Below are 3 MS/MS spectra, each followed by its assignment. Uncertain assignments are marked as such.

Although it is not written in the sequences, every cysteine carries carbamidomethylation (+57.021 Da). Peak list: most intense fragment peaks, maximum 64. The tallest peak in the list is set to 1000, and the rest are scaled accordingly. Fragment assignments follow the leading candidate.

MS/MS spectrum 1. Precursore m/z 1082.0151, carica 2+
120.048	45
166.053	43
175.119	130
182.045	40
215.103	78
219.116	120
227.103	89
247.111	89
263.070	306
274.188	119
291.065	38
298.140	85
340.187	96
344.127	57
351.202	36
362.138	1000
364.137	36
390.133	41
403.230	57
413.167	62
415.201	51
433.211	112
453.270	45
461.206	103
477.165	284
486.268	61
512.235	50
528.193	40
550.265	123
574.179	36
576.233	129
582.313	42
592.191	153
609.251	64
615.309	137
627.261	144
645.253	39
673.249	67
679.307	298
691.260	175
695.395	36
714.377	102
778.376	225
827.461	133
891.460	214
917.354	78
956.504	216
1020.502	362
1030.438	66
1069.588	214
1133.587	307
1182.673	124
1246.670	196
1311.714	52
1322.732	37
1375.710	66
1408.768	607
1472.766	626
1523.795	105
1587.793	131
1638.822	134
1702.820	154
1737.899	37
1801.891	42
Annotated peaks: 175.12 (y1 +R); 274.19 (y2 +V); 403.23 (y3 +E); 550.27 (y4 +M(+15.99)); 679.31 (y5 +E); 778.38 (y6 +V); 891.46 (y7 +L); 1020.50 (y8 +E); 1133.59 (y9 +L); 1246.67 (y10 +L); 1375.71 (y11 +E); 1472.77 (y12 +P); 1587.79 (y13 +D); 1702.82 (y14 +D); 1801.89 (y15 +V); 215.10 (b2 +VD); 362.14 (b3 +M(+15.99)); 461.21 (b4 +V); 576.23 (b5 +D); 691.26 (b6 +D); 917.35 (b8 +PE); 1030.44 (b9 +L); 486.27 (y4-CH4SO); 615.31 (y5-CH4SO); 714.38 (y6-CH4SO); 827.46 (y7-CH4SO); 956.50 (y8-CH4SO); 1069.59 (y9-CH4SO); 1182.67 (y10-CH4SO); 1311.71 (y11-CH4SO); 1408.77 (y12-CH4SO); 1523.80 (y13-CH4SO); 1638.82 (y14-CH4SO); 1737.90 (y15-CH4SO); 298.14 (b3-CH4SO); 344.13 (b3-H2O); 512.24 (b5-CH4SO); 627.26 (b6-CH4SO); 673.25 (b6-H2O); 433.21 (a4); 219.12 (internal-M(+15.99)V-CO); 227.10 (internal-PE); 247.11 (internal-M(+15.99)V); 263.07 (internal-DM(+15.99)); 340.19 (internal-PEL); 453.27 (internal-PELL); 477.17 (internal-DM(+15.99)VD); 582.31 (internal-PELLE); 695.40 (internal-PELLEL)
Putative peptide: VDM(+15.99)VDDPELLELVEM(+15.99)EVR
Estimated probability: 99%
Alternative assignments: none

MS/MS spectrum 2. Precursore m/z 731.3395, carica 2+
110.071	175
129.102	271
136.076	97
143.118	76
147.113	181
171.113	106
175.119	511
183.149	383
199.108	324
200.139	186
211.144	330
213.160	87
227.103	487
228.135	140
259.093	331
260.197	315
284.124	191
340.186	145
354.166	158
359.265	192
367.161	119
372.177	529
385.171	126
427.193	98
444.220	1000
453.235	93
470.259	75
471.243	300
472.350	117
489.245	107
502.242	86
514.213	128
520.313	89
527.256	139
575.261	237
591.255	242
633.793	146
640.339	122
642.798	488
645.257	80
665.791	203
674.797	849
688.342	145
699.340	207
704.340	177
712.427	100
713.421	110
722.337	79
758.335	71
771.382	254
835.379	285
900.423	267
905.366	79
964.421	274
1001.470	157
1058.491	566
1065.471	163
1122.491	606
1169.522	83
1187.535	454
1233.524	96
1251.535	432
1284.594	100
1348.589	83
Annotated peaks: 175.12 (y1 +R); 444.22 (y4 +PGD); 591.26 (y5 +M(+15.99)); 704.34 (y6 +I); 835.38 (y7 +M); 964.42 (y8 +E); 1065.47 (y9 +T); 1122.49 (y10 +G); 1251.54 (y11 +E); 1348.59 (y12 +P); 674.80 (y12^2); 211.14 (b2 +LP); 340.19 (b3 +E); 758.34 (b7); 427.19 (y4-NH3); 527.26 (y5-CH4SO); 640.34 (y6-CH4SO); 771.38 (y7-CH4SO); 900.42 (y8-CH4SO); 1001.47 (y9-CH4SO); 1058.49 (y10-CH4SO); 1187.54 (y11-CH4SO); 1233.52 (y11-H2O); 1284.59 (y12-CH4SO); 642.80 (y12-CH4SO^2); 665.79 (y12-H2O^2); 183.15 (a2); 699.34 (prec-CH4SO^2); 722.34 (prec-H2O^2); 199.11 (internal-PE-CO); 227.10 (internal-PE); 284.12 (internal-PEG); 385.17 (internal-PEGT); 514.21 (internal-PEGTE); 645.26 (internal-PEGTEM)
Putative peptide: LPEGTEMIM(+15.99)PGDR
Estimated probability: 75%
Alternative assignments: LPEGTEM(+15.99)IMPGDR 25%

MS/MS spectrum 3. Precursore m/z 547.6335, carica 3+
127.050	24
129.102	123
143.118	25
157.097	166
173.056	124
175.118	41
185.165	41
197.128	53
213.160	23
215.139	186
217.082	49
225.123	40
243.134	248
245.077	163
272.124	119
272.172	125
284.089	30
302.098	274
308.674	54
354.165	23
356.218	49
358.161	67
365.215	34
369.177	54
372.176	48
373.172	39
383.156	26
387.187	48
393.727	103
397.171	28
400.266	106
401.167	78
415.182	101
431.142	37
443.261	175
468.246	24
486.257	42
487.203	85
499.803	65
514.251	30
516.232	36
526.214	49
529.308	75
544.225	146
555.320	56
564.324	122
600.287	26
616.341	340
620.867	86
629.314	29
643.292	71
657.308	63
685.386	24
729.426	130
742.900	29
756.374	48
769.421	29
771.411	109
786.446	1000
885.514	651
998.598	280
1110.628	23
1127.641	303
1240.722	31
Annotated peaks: 175.12 (y1 +R); 272.17 (y2 +P); 400.27 (y3 +K); 529.31 (y4 +E); 616.34 (y5 +S); 308.67 (y5^2); 729.43 (y6 +L); 365.22 (y6^2); 786.45 (y7 +G); 393.73 (y7^2); 885.51 (y8 +V); 443.26 (y8^2); 998.60 (y9 +I); 499.80 (y9^2); 1127.64 (y10 +E); 564.32 (y10^2); 1240.72 (y11 +I); 620.87 (y11^2); 685.39 (y12^2 +E); 742.90 (y13^2 +D); 771.41 (y14^2 +G); 157.10 (b2 +VG); 272.12 (b3 +D); 401.17 (b4 +E); 514.25 (b5 +I); 643.29 (b6 +E); 756.37 (b7 +I); 769.42 (y7-NH3); 555.32 (y10-H2O^2); 383.16 (b4-H2O); 129.10 (a2); 373.17 (a4); 486.26 (a5); 173.06 (internal-GD); 185.17 (internal-IV-CO); 213.16 (internal-IV); 215.14 (internal-EI-CO); 217.08 (internal-SE); 225.12 (internal-EI-H2O); 243.13 (internal-EI); 245.08 (internal-DE); 284.09 (internal-GDE-H2O); 302.10 (internal-GDE); 354.17 (internal-EIE-H2O); 356.22 (internal-IEI); 358.16 (internal-DEI); 372.18 (internal-EIE); 387.19 (internal-GLSE); 415.18 (internal-GDEI); 487.20 (internal-DEIE)
Putative peptide: VGDEIEIVGLSEKPR
Estimated probability: 99%
Alternative assignments: none

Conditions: The sample comes from Dehalobacter restrictus. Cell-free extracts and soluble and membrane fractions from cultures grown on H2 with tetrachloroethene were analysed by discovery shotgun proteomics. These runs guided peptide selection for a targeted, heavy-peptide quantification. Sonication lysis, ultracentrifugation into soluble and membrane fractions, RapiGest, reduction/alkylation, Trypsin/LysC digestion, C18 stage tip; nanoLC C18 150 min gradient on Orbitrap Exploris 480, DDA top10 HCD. Peptides were produced with trypsin as the protease. Acquired on Orbitrap Exploris 480 with HCD.